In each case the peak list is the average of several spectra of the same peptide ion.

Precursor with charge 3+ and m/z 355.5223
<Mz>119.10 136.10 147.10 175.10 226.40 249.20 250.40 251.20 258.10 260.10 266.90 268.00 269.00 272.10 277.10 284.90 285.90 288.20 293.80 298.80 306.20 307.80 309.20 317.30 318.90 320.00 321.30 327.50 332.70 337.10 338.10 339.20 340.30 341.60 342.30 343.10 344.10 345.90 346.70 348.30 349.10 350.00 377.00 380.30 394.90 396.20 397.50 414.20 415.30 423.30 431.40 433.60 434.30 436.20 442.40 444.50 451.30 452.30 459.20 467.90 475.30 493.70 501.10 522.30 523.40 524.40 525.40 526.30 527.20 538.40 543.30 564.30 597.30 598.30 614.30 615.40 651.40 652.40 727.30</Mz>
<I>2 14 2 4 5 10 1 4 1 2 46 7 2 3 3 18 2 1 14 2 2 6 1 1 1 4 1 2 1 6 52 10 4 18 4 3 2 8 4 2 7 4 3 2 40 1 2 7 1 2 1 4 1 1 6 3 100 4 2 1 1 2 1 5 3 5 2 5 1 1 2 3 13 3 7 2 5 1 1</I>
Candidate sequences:
1) YLHEALYR (prob. 99%)
Modifications: none; Elemental formula: C50H73N13O13; Calculated mass: 1063.5451 Da; Explained intensity: 50%; Backbone bonds with an ion: 6 of 7; Protein's organism: Schizosaccharomyces pombe; Order not fixed by the main ion series: Y1-L2
Peak assignments:
mz,ion
136.10,Y immonium
175.10,y1
249.20,a2
272.10,b4²⁺
277.10,b2
307.80,b5²⁺
338.10,y2
394.90,y6²⁺
414.20,b3
415.30,b3 isotope
451.30,y3
452.30,y3 isotope
522.30,y4
614.30,b5
615.40,b5 isotope
651.40,y5
652.40,y5 isotope

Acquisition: The sample was taken from Schizosaccharomyces pombe. Fragmentation mode: CID. Fragment m/z values are accurate only to about 0.5.